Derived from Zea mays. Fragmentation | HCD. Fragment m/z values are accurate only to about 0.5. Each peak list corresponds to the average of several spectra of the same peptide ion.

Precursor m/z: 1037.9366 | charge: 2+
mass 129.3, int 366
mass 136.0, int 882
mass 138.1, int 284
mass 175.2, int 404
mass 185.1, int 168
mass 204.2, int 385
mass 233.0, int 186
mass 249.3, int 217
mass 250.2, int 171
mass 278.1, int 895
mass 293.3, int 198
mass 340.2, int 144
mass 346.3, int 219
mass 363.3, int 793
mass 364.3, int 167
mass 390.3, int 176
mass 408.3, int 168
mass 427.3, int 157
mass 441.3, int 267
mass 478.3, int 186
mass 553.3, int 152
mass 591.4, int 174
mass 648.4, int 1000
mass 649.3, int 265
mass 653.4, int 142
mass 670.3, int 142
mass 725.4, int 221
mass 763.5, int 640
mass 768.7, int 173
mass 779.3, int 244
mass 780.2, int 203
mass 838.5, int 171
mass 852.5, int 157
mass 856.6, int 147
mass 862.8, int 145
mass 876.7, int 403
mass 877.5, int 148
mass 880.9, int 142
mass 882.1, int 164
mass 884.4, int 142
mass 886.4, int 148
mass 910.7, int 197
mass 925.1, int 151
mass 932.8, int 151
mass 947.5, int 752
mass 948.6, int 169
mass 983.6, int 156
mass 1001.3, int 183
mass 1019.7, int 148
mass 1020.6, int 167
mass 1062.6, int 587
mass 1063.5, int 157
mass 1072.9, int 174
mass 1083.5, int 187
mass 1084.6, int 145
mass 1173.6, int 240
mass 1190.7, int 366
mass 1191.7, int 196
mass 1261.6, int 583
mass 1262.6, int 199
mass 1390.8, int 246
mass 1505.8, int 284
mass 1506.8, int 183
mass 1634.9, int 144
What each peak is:
  175.2 y1
  363.3 y3
  478.3 y4
  591.4 y5
  648.4 y6
  763.5 y7
  876.7 y8
  947.5 y9
  1062.6 y10
  1190.7 y11
  1261.6 y12
  1390.8 y13
  1505.8 y14
  1634.9 y15
  278.1 b2
  441.3 b3
  346.3 y3-NH3
  1173.6 y11-NH3
  553.3 b4-NH3
  364.3 y3 M+1
  649.3 y6 M+1
  877.5 y8 M+1
  948.6 y9 M+1
  1063.5 y10 M+1
  1191.7 y11 M+1
  1262.6 y12 M+1
  1506.8 y14 M+1
Putative IDs: {"YNYEDEAQDAIDGLDGMR": 0.99}
Theoretical neutral mass: 2073.8586 Da | Explained intensity: 57% | Bond coverage: 15 of 17 | Stretches of unproven order: Y1-N2, G16-M17